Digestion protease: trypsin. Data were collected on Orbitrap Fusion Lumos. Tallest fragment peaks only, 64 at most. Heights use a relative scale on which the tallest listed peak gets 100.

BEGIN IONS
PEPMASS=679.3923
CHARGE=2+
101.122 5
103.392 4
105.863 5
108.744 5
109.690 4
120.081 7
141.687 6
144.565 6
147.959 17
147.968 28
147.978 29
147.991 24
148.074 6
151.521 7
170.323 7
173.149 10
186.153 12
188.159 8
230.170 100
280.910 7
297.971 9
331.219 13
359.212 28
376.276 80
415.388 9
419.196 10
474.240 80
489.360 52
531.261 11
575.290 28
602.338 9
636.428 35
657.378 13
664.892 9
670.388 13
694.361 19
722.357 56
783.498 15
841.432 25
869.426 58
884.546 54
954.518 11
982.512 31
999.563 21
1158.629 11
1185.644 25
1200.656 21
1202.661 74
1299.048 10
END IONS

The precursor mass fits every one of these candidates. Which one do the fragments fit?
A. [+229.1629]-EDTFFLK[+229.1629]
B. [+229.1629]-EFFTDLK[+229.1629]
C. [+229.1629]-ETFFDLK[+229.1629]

Option A, [+229.1629]-EDTFFLK[+229.1629]. Per candidate, the matched b and y ions number 12 for A, 6 for B and 6 for C.

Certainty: 99%
Annotation: 120.081 (imm F), 230.170 (cleaved tag), 331.219 (a1), 359.212 (b1), 376.276 (y1), 474.240 (b2), 489.360 (y2), 575.290 (b3), 636.428 (y3), 670.388 (precursor-H2O++), 694.361 (a4), 722.357 (b4), 783.498 (y4), 841.432 (a5), 869.426 (b5), 884.546 (y5), 954.518 (a6), 982.512 (b6), 999.563 (y6)